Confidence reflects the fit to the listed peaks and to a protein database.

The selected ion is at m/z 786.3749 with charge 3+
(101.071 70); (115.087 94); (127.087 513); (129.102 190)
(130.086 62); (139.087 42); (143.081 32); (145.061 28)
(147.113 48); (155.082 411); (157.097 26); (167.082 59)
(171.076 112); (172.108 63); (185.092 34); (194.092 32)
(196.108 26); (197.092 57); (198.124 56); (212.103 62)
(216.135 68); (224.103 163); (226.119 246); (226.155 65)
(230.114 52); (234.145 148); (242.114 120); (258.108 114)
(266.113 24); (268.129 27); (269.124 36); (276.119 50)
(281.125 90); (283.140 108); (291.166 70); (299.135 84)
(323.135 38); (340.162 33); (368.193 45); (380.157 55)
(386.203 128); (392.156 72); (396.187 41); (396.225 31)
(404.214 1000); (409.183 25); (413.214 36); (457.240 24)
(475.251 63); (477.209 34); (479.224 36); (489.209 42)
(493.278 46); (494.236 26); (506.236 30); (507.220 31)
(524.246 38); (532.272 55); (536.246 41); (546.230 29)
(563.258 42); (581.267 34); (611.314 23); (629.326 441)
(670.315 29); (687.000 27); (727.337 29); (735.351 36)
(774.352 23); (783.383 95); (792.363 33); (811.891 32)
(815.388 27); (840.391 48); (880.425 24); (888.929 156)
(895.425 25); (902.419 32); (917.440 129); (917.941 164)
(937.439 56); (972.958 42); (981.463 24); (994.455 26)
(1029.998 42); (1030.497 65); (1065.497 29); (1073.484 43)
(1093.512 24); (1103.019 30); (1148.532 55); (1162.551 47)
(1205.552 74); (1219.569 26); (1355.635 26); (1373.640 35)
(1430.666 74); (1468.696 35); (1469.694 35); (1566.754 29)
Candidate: GPSGPQGPGGPP[Oxidation]GPKGNSGEPGAP[Oxidation]GSK
Match probability: 70%
Observed mass: 2356.103 Da
Assignments: 404.214 = y4, 127.087 = a2, 629.326 = y7, 155.082 = b2, 226.119 = int PQ, 129.102 = y1-H2O, 917.941 = y21++ iso1, 224.103 = b3-H2O, 888.929 = y20++, 234.145 = y2, 917.440 = y21++, 386.203 = y4-H2O, 242.114 = b3, 258.108 = int P[Oxidation]GS, 171.076 = int P[Oxidation]G, 283.140 = int GPQ, 783.383 = y17++, 281.125 = b4-H2O, 299.135 = b4, 101.071 = Imm-Q, 291.166 = y3, 216.135 = y2-H2O, 1030.497 = y23++ iso1, 226.155 = int PK, 475.251 = y5, 212.103 = int GPG, 130.086 = y1-NH3, 167.082 = int PS-H2O, 198.124 = int PQ-CO, 532.272 = y6, 147.113 = y1, 493.278 = int PP[Oxidation]GPK, 368.193 = a5, 1073.484 = y12, 972.958 = y22-NH3++, 1029.998 = y23++, 563.258 = b7-H2O, 396.187 = b5, 524.246 = b6, 269.124 = int GPGG, 479.224 = int PGGPP[Oxidation]G, 1469.694 = y16 iso1, 1468.696 = y16, 581.267 = b7, 185.092 = int PS, 340.162 = int GPQG, 792.363 = b10, 902.419 = y10, 143.081 = int P[Oxidation]G-CO, 811.891 = y18++, 507.220 = b6-NH3, 396.225 = int P[Oxidation]GPK, 506.236 = b6-H2O, 145.061 = int SG, 815.388 = y9, 268.129 = int GPP[Oxidation], 494.236 = int PQGPGG, 157.097 = int PS-CO, 1093.512 = y25-NH3++, 981.463 = y22++, 457.240 = y5-H2O, 774.352 = b10-H2O, 611.314 = y7-H2O

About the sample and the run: Material from Homo sapiens was analysed. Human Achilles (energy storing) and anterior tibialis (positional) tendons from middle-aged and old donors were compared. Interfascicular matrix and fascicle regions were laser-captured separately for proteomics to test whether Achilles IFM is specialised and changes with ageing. Experimental condition: material: Achilles tendon; extract: fascicle (laser capture). The digestion used trypsin. The mass spectrometer was Q Exactive.